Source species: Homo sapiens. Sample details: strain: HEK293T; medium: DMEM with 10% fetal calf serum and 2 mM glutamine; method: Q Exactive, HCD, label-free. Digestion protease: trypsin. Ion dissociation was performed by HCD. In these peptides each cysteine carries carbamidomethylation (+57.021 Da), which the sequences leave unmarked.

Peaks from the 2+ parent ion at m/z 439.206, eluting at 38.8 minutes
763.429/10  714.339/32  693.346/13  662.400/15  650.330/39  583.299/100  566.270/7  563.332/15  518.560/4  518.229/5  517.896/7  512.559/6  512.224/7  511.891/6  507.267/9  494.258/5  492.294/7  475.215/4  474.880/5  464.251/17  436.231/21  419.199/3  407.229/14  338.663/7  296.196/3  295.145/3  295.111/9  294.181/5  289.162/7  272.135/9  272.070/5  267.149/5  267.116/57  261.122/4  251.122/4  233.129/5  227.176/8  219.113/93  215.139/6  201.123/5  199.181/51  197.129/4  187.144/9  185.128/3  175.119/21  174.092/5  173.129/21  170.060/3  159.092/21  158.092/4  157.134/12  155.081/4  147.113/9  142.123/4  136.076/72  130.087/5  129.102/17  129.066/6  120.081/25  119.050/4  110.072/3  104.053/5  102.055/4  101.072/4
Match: YMFFNR
Probability: 99%
Intensity explained: 42%
Protein: Pre-rRNA-processing protein TSR1 homolog (TSR1, Q2NL82)
Position in protein: 715-720
Observed mass: 876.397 Da
Identified fragments: y(1) 175.119, y(2) 289.162, y(3) 436.231, y(4) 583.299, y(5) 714.339, b(2) 295.111, y(1)-NH3 158.092, y(2)-NH3 272.135, y(4)-NH3 566.270, a(2) 267.116, FF-CO internal 267.149, FF internal 295.145, immonium M 104.053, immonium F 120.081, immonium Y 136.076